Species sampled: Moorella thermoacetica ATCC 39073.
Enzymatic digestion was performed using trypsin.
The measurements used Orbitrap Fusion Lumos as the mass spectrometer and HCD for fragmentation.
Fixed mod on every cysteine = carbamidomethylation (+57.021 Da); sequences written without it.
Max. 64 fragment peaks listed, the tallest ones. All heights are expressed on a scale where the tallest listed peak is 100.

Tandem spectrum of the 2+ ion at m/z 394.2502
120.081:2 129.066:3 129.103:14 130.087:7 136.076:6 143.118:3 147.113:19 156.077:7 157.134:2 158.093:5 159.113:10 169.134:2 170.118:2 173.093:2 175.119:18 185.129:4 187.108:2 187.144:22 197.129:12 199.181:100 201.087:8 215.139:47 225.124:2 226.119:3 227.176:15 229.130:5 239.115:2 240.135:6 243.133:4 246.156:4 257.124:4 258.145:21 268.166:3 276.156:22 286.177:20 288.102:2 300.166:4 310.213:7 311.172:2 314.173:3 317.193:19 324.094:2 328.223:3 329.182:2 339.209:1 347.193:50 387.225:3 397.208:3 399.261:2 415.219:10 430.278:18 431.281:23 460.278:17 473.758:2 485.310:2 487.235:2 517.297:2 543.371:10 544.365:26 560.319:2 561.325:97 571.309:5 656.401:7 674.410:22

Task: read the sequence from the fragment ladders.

The precursor at m/z 394.2502, charge 2+, has a neutral mass of 786.486 Da.

Beginning at water plus a proton (19.018), read the y ions from the C-terminus:
y1 147.113: +128.095 = K
y2 276.156: +129.043 = E
y3 347.193: +71.037 = A
y4 460.278: +113.085 = L/I
y5 561.325: +101.047 = T
y6 674.410: +113.085 = L/I
Subtracting the last y ion from MH+: 113.08 = L/I

Starting from a proton (1.007), the b series reads from the N-terminus:
b2 227.176: +226.169 = a gap consistent with L/I + L/I
b3 328.223: +101.047 = T

Match: LITLAEK, calculated mass 786.485 Da. The mass differences alone cannot distinguish L from I.

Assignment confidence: very high
Peaks accounted for: 129.103: y1-18, 130.087: y1-17, 147.113: y1, 157.134: internal LA-28, 173.093: internal AE-28, 185.129: internal LA, 187.144: internal IT-28, 197.129: internal IT-18, 199.181: a2, 201.087: internal AE, 215.139: internal IT, 227.176: b2, 258.145: y2-18, 268.166: internal TLA-18, 276.156: y2, 286.177: internal TLA, 310.213: b3-18, 314.173: internal LAE, 328.223: b3, 329.182: y3-18, 347.193: y3, 399.261: internal ITLA, 415.219: internal TLAE, 460.278: y4, 561.325: y5, 656.401: y6-18, 674.410: y6